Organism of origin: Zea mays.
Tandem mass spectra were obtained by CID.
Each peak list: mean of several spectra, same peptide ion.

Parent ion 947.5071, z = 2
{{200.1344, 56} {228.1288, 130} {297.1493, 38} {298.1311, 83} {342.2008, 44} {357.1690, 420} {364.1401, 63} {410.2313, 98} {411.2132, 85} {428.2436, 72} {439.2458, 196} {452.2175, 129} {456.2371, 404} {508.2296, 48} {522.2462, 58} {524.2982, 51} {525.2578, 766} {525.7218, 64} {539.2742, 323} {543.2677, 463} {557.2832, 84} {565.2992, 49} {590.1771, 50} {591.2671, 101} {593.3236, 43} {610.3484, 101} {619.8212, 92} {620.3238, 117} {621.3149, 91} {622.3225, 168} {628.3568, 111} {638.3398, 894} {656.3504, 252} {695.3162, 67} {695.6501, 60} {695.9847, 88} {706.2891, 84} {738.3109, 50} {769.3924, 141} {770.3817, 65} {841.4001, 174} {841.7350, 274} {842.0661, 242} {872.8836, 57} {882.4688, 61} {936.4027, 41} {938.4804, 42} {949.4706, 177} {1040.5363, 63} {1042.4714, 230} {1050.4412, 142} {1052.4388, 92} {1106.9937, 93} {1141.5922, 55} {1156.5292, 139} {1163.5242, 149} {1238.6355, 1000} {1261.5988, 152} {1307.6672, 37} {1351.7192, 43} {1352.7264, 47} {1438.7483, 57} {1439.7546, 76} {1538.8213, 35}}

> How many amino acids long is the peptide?
Peptide length = 17 residues.

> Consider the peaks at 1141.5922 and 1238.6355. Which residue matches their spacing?
The gap equals 97.0433 and corresponds to proline (P), which has a residue mass of 97.0528.

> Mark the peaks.
200.1344 a2+ | 228.1288 b2+ | 342.2008 int. IEV | 357.1690 b3+ | 428.2436 a4+ | 452.2175 y3+ | 456.2371 b4+ | 525.2578 b5-H2O+ | 543.2677 b5+ | 565.2992 y4+ | 619.8212 y11++ | 620.3238 y11++ 13C | 622.3225 y5+ | 628.3568 a6+ | 638.3398 b6-H2O+ | 656.3504 b6+ | 769.3924 y6+ | 882.4688 y7+ | 938.4804 prec-H2O++ | 1040.5363 y9+ | 1141.5922 y10+ | 1238.6355 y11+ | 1351.7192 y12+ | 1352.7264 y12+ 13C | 1438.7483 y13+ | 1439.7546 y13+ 13C

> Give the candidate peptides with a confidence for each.
NIEVSIPTGTIFGIYNR
Chance of being right: 99%

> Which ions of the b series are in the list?
b2, b3, b4, b5 and b6.

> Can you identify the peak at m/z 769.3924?
Peak at m/z 769.3924, assigned y6+: the last 6 residues (FGIYNR), charge 1+.

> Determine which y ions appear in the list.
y3, y4, y5, y6, y7, y9, y10, y11, y12 and y13.

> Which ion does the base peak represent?
m/z 1238.6355 is y11+: the last 11 residues (PTGTIFGIYNR), charge 1+.